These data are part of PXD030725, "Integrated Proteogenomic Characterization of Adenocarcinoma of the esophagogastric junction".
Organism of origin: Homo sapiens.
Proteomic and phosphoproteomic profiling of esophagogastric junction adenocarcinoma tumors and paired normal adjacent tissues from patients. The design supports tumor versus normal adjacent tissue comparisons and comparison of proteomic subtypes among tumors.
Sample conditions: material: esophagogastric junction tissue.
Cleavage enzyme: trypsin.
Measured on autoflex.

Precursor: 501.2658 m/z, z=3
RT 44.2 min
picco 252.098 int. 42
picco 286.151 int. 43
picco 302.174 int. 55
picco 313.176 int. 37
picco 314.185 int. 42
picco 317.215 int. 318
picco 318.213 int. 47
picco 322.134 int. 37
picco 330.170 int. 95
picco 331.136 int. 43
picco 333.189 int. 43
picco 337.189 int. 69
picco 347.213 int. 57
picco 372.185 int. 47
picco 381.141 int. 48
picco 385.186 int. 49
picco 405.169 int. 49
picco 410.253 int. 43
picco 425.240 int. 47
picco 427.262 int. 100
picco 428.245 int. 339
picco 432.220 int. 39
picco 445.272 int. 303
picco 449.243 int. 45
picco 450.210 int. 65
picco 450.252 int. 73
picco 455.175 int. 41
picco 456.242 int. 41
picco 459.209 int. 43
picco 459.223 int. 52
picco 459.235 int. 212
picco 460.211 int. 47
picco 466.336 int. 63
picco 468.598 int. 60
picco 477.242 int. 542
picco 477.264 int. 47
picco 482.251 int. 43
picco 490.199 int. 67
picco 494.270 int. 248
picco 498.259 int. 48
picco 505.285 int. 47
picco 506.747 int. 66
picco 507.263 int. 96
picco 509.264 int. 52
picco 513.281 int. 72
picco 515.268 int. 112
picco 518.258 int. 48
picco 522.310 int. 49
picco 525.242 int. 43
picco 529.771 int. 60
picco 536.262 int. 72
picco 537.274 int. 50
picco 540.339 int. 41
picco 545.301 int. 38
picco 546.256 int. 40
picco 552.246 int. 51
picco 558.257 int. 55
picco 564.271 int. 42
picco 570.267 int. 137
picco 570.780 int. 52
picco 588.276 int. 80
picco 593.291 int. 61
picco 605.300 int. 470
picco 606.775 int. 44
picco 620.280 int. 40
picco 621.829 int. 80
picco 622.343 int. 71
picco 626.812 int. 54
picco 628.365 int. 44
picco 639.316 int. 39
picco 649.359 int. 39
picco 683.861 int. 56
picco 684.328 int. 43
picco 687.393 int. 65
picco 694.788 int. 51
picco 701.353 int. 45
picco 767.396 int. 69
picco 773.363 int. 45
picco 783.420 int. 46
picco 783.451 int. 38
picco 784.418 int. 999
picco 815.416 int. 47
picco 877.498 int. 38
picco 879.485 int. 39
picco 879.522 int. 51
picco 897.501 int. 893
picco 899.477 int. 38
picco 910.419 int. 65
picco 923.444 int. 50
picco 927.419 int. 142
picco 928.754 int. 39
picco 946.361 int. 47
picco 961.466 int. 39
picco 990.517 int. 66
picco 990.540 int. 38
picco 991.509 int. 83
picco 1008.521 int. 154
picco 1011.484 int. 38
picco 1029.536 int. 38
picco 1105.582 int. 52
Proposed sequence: KGGSFQLN(-nh3)ELQGLK, probability 40%
Measured neutral mass: 1500.776 Da
What each peak is: [(317.22, "y3+"), (330.17, "b4+"), (427.26, "y4-H2O+"), (428.25, "y4-NH3+"), (445.27, "y4+"), (449.24, "y8++"), (459.24, "b5-H2O+"), (460.21, "b5-NH3+"), (477.24, "b5+"), (513.28, "y9++"), (588.28, "b6-NH3+"), (593.29, "b11++"), (605.30, "b6+"), (621.83, "y11-NH3++"), (687.39, "y6+"), (701.35, "b7-NH3+"), (767.40, "y7-NH3+"), (784.42, "y7+"), (815.42, "b8+"), (879.49, "y8-H2O+"), (897.50, "y8+"), (927.42, "b9-NH3+"), (1008.52, "y9-NH3+")]